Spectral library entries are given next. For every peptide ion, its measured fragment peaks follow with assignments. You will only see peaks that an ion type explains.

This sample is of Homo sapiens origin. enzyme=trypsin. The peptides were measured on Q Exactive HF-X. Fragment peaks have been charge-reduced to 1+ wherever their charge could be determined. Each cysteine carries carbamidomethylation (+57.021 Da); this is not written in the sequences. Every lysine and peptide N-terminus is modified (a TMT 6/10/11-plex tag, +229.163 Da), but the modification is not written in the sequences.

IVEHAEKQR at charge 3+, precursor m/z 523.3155
102.055 4 immonium E
110.071 67 immonium H
112.087 12 immonium R-NH3
157.109 4 y1-H2O
158.093 7 y1-NH3
175.119 46 y1
230.170 100 intact tag
286.151 8 y2-NH3
303.178 54 y2
315.259 15 a1
343.255 21 b1
442.323 18 b2
543.370 7 a3
571.366 53 b3
660.435 17 y3
708.425 32 b4
779.462 8 b5
860.516 5 y5
997.573 47 y6
1126.617 6 y7
1225.682 29 y8
1265.761 9 b7
Confidence: confident

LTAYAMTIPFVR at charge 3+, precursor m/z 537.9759
104.053 21 immonium M
112.087 2 immonium R-NH3
120.081 18 immonium F
136.076 39 immonium Y
158.093 4 y1-NH3
175.090 2 internal-AM-CO
175.119 25 y1
187.144 7 internal-TI-CO
203.085 2 internal-AM
215.085 10 internal-MT-H2O
215.139 2 internal-TI
217.134 15 internal-PF-CO
219.149 2 internal-FV-CO
230.170 28 intact tag
233.096 2 internal-MT
245.128 17 internal-PF
247.144 2 internal-FV
257.161 7 y2-NH3
274.188 5 y2
343.254 11 b1
344.197 4 internal-PFV
421.256 9 y3
426.292 2 b2-H2O
444.302 25 b2
487.345 8 a3
497.329 4 b3-H2O
501.281 15 y4-NH3
515.340 59 b3
518.309 100 y4
631.392 9 y5
650.409 11 a4
678.403 65 b4
732.440 7 y6
749.441 56 b5
863.479 2 y7
880.485 2 b6
963.515 4 b7-H2O
Confidence: confident

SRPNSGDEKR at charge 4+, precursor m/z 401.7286
102.055 7 immonium E
112.087 8 immonium R-NH3
158.093 8 y1-NH3
175.119 31 y1
230.171 38 intact tag
237.156 7 b2^2
289.208 2 a1
317.203 4 b1
456.278 20 b2-NH3
515.352 2 y2-NH3
532.378 40 y2
553.328 3 b3-NH3
643.411 3 y3-H2O
661.421 39 y3
667.374 3 b4-NH3
776.449 2 y4
828.453 3 b6
833.470 9 y5
920.501 17 y6
943.481 63 b7
1017.520 9 y7-NH3
1034.545 9 y7
1044.524 12 a8
1072.525 17 b8
1114.576 4 y8-NH3
1131.599 18 y8
1401.789 18 a9
1429.786 4 b9
1603.895 100 prec
Confidence: confident